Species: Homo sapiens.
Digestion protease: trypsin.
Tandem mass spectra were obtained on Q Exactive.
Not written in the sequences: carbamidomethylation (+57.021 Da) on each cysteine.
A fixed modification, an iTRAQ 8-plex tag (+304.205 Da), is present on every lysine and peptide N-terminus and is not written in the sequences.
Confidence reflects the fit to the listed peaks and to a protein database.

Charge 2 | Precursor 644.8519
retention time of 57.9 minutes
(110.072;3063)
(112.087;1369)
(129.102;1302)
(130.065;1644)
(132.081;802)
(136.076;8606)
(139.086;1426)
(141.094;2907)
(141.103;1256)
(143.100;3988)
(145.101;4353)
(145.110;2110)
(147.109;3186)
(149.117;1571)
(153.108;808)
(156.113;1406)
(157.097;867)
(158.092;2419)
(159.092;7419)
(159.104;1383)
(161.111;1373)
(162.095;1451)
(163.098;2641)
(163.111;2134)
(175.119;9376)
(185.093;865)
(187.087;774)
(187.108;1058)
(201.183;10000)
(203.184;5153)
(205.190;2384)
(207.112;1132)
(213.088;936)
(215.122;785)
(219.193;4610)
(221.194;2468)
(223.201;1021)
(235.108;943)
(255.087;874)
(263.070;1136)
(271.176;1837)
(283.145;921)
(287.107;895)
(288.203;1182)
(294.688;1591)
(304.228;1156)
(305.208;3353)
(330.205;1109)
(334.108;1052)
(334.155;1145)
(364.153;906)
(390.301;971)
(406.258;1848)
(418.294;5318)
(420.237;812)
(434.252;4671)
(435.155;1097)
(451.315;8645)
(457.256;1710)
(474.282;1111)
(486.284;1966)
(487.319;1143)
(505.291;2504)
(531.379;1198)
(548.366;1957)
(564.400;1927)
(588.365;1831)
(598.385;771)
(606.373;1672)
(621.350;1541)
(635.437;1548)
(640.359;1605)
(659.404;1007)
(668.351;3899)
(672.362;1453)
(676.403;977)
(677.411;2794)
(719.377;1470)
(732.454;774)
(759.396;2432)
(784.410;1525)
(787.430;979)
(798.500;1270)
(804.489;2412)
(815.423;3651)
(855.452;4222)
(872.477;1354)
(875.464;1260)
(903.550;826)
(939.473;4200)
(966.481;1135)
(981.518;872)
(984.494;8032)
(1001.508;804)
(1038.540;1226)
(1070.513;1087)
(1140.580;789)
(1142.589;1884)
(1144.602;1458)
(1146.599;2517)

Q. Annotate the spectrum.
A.
- 175.119: y1
- 288.203: y2
- 474.282: y3
- 621.350: y4
- 784.410: y5
- 855.452: y6
- 434.252: b1
- 505.291: b2
- 668.351: b3
- 815.423: b4
- 1001.508: b5
- 158.092: y1-NH3
- 271.176: y2-NH3
- 457.256: y3-NH3
- 406.258: a1
- 640.359: a3
- 787.430: a4
- 112.087: imm(R-NH3)
- 136.076: imm(Y)
- 159.092: imm(W)

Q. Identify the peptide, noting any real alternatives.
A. EAYFWLR
Assignment confidence: 99%
Probable second peptide in the scan: TVTAM[+15.9949]DVVYALK (3+), giving y1 451.315, y2 564.400, b3 606.373, y3 635.437, b4 677.411, y4 798.500, b6 939.473, b7 1038.540